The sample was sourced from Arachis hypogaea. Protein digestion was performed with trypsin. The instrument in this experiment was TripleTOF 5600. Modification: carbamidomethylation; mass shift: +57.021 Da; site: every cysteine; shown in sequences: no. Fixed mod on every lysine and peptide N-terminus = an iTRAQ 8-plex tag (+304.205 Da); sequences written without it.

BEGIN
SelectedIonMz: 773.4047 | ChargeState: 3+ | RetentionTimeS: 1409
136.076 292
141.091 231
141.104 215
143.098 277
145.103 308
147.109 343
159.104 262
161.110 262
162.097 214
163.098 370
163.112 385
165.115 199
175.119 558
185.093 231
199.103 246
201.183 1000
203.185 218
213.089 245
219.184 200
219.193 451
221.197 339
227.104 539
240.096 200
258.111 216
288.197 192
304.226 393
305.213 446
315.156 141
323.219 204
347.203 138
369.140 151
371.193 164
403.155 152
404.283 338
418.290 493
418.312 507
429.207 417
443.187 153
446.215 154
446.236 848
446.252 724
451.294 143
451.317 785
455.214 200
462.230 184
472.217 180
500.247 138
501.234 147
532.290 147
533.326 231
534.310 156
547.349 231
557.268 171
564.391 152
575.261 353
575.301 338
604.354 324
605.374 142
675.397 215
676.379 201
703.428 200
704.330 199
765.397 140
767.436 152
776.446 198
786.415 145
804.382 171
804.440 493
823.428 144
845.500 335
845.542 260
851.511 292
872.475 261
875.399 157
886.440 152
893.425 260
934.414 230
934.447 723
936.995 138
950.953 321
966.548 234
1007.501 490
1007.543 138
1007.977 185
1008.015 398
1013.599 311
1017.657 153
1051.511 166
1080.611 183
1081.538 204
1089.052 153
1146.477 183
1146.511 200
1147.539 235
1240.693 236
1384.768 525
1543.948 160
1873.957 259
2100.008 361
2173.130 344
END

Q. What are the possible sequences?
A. LEQEIVRPDMVEEPSSR
ID confidence: 99%

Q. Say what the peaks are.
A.
- y1, 175.119
- tag ion, 305.213
- int. QEI, 371.193
- b1, 418.290
- y4-NH3, 429.207
- y4, 446.236
- int. VEEP, 455.214
- b2, 547.349
- y5-H2O, 557.268
- b3, 675.397
- y6, 704.330
- a4, 776.446
- b4-H2O, 786.415
- b4, 804.440
- b12(2+), 872.475
- y15(2+), 886.440
- y8, 934.414
- b13(2+), 936.995
- y16(2+), 950.953
- y10, 1146.511
- b9, 1384.768

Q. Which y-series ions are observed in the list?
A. y1, y4, y6, y8, y10, y15 and y16.